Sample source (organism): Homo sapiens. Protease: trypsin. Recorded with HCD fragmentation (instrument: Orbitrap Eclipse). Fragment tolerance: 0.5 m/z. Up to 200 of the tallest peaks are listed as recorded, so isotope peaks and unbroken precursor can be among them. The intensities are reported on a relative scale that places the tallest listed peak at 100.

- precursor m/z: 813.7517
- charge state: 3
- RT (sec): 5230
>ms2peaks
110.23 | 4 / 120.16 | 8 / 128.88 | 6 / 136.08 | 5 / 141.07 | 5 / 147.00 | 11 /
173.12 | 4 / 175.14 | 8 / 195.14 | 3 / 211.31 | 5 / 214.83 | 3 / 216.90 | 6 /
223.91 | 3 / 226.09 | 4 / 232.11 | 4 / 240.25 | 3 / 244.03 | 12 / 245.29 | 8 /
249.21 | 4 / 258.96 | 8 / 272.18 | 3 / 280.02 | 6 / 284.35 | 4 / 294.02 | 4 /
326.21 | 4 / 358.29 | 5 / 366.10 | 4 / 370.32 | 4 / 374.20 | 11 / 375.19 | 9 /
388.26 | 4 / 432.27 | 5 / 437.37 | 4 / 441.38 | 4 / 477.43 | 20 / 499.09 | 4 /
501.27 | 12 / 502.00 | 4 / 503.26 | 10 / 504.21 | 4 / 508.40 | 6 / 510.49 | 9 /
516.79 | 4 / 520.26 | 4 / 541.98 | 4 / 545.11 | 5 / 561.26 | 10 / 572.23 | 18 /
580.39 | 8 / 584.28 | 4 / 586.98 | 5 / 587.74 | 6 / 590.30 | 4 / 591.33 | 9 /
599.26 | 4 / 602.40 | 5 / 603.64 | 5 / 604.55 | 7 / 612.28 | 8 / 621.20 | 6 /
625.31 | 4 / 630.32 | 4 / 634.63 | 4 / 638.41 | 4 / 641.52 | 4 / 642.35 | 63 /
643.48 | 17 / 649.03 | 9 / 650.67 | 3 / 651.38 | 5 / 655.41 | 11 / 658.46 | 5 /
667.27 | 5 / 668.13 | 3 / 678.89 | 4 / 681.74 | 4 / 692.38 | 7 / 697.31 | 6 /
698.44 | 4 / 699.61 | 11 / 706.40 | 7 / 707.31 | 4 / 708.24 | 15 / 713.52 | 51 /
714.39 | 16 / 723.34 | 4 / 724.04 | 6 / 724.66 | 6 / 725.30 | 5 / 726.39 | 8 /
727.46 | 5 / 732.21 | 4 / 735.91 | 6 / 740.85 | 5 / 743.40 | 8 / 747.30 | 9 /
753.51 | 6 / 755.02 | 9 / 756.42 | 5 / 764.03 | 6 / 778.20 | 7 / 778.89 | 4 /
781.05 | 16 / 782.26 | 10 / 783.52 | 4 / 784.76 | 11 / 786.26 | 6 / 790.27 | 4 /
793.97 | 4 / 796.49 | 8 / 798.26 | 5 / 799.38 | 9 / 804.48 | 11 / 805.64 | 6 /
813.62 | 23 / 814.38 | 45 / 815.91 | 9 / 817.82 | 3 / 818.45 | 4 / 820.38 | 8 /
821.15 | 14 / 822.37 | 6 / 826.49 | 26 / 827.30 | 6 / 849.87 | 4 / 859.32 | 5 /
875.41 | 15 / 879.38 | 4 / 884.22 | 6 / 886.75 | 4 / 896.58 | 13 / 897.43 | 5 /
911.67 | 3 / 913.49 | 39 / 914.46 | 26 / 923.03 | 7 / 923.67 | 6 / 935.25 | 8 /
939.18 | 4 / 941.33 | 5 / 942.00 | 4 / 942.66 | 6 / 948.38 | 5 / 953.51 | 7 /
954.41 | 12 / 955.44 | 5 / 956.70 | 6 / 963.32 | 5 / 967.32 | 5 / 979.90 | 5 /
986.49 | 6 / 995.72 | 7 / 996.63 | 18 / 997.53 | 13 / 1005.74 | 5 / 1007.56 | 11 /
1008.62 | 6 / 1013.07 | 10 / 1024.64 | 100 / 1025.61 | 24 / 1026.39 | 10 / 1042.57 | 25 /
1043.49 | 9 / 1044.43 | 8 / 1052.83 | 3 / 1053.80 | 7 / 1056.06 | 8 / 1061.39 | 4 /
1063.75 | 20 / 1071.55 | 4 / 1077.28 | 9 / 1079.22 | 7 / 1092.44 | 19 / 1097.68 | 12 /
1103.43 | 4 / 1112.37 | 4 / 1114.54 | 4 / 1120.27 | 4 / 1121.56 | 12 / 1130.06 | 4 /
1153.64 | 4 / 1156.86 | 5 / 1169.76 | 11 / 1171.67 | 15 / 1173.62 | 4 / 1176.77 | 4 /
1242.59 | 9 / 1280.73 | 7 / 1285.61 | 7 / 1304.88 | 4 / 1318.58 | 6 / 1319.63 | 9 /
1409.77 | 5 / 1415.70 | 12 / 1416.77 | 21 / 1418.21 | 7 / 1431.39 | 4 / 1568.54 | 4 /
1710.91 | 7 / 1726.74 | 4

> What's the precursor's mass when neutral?
2438.233 Da, i.e. (m/z − 1.00728) × 3.

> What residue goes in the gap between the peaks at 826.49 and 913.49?
The two peaks differ by 87.00; this matches serine (S), residue mass 87.03.

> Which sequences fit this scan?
{"RQQQLAGNGAPFEESLAPLQER": "almost certain"}

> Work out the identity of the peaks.
120.16 → immonium F
175.14 → y1
432.27 → y3
477.43 → b9 2+
561.26 → b11 2+
642.35 → y5
643.48 → y5 isotope
699.61 → b13 2+ or y12-H2O 2+
708.24 → y12 2+ or b6-NH3
713.52 → y6
714.39 → y6 isotope
755.02 → b14-H2O 2+
826.49 → y7
827.30 → y7 isotope
896.58 → b8
897.43 → b8 isotope
913.49 → y8
914.46 → y8 isotope
953.51 → b9
1007.56 → b10-NH3
1008.62 → b10-NH3 isotope
1024.64 → b10
1025.61 → b10 isotope
1042.57 → y9
1043.49 → y9 isotope
1121.56 → b11
1171.67 → y10
1415.70 → y12

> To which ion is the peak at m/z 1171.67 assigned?
The m/z 1171.67 peak is y10, meaning the last 10 residues (EESLAPLQER), charge 1+.